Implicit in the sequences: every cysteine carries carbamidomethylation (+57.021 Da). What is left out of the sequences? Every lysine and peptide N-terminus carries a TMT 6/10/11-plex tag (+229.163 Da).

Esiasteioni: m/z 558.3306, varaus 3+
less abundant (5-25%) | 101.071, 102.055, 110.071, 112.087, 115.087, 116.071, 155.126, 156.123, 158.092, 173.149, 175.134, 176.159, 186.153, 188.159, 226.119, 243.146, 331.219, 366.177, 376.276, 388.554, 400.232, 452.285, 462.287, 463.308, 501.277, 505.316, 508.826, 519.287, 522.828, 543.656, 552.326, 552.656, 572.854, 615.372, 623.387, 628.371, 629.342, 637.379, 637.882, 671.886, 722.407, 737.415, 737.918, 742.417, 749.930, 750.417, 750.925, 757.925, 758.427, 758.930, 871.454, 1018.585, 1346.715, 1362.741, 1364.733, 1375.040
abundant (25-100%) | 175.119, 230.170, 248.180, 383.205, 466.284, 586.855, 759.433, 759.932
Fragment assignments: 175.12 y1 +R, 400.23 y3 +PQ, 501.28 y4 +T, 629.34 y5 +Q, 742.42 y6 +L, 871.45 y7 +E, 671.89 y9++ +NK, 331.22 b1 +T, 466.28 b4++ +NKE, 522.83 b5++ +L, 586.86 b6++ +Q, 637.38 b7++ +T, 749.93 b9++ +PQ, 158.09 y1-NH3, 383.21 y3-NH3, 628.37 b7-H2O++, 552.33 parent-H2O+++, 552.66 parent-NH3+++, 101.07 immonium Q, 102.06 immonium E, 112.09 immonium R-NH3, 230.17 cleaved tag, 637.88 b7++ iso1
Peptide candidates: {"TNKELQTPQR": 0.99}
Mods: only the fixed ones
Error: +1.6 ppm
Explained intensity: 44%
Bonds covered: 7 of 9

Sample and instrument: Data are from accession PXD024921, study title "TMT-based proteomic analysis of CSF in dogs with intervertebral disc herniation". Sample organism: Canis lupus familiaris. Sample details: material: cerebrospinal fluid; multiplexed groups: intervertebral disc herniation and healthy control, with pooled internal standard. Protein cleavage by trypsin. The instrument in this experiment was Q Exactive Plus.